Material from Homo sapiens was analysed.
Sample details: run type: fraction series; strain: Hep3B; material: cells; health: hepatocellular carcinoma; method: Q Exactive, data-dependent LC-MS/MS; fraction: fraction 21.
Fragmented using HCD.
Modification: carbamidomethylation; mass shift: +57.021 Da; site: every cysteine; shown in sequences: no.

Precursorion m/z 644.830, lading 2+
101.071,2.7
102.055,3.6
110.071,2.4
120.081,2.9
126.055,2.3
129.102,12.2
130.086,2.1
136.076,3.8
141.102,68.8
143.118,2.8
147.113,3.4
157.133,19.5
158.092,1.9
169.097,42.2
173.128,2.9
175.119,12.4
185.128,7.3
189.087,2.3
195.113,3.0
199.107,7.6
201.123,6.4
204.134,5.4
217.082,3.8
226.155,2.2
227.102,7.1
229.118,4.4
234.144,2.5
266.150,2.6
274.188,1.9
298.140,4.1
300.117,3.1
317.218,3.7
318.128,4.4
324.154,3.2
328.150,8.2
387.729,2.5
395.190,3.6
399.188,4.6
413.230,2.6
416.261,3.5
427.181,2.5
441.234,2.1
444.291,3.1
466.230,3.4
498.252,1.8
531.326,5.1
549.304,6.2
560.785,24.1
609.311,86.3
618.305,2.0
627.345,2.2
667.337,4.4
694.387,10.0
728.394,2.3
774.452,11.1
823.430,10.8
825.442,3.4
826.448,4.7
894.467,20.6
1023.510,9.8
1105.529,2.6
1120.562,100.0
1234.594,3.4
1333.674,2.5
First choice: APPEAEYSGLVR (confidence 99%)
Mods: none
Backbone bonds with an ion: 10 of 11
From protein: Integrin alpha-5 (ITGA5, P08648)
Protein positions: 697-708
Species: Homo sapiens
Residues the ladder does not order: G9-L10
Peak assignments:
- Imm-E, 102.055
- Imm-Y, 136.076
- a2, 141.102
- y1-NH3, 158.092
- b2, 169.097
- y1, 175.119
- int(PP), 195.113
- int(PE-CO), 199.107
- int(PE), 227.102
- b3, 266.150
- y2, 274.188
- int(PEA), 298.140
- int(PPE), 324.154
- b4, 395.190
- int(PEAE), 427.181
- y4, 444.291
- b5, 466.230
- y5, 531.326
- y10^2, 560.785
- y11^2, 609.311
- y6, 694.387
- y7, 823.430
- y8, 894.467
- y9, 1023.510
- y10, 1120.562